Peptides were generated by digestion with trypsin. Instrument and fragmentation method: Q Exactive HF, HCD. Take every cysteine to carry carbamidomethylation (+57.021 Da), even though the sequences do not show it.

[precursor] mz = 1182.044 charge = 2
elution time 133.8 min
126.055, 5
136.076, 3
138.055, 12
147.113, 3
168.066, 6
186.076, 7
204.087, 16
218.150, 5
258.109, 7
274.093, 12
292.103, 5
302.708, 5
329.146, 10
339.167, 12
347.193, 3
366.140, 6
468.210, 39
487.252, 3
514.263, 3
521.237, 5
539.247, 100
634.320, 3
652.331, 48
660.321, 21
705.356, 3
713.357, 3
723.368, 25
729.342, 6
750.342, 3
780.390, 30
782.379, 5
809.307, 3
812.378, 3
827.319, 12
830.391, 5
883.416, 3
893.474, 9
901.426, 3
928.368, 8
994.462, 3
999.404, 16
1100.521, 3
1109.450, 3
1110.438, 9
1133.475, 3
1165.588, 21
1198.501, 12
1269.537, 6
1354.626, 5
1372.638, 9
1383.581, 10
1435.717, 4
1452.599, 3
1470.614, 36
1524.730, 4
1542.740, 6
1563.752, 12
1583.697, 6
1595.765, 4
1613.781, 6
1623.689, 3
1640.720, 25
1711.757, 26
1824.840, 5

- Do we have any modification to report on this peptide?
  Yes: cyclisation to pyroglutamate on the N-terminus and phosphorylation on S17.

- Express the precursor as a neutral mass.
  Neutral mass: 2362.073 Da; formula: (m/z − 1.00728) × 2.

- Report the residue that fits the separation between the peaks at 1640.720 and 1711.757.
  Spacing 71.037 -> alanine (A), residue mass 71.037.

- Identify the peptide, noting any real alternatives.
  * [Gln->pyro-Glu]-QVQEAIAGISNAAQATS[Phospho]PTDEAK [confident, 99%]

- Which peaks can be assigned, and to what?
  147.113: y1
218.150: y2
258.109: internal QE
329.146: internal QEA
339.167: b3
347.193: y3
468.210: b4
521.237: b5-H2O
539.247: b5
634.320: b6-H2O
652.331: b6
660.321: y6
705.356: b7-H2O
723.368: b7
729.342: y7-H3PO4
780.390: b8
809.307: y7-H2O
827.319: y7
830.391: y8-H3PO4
893.474: b9
901.426: y9-H3PO4
928.368: y8
999.404: y9
1100.521: y11-H3PO4
1109.450: y10-H2O
1110.438: y10-NH3
1165.588: b12
1198.501: y11
1269.537: y12
1372.638: y14-H3PO4
1383.581: y13
1435.717: b15
1452.599: y14-H2O
1470.614: y14
1542.740: y16-H3PO4
1583.697: y15
1613.781: y17-H3PO4
1623.689: y16-NH3
1640.720: y16
1711.757: y17
1824.840: y18

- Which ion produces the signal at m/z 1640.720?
  Identity of m/z 1640.720: y16 - the last 16 residues (GISNAAQATSPTDEAK), charge 1+.

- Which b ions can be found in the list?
  b3, b4, b5, b6, b7, b8, b9, b12 and b15.

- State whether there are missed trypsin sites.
  Missed cleavages: none.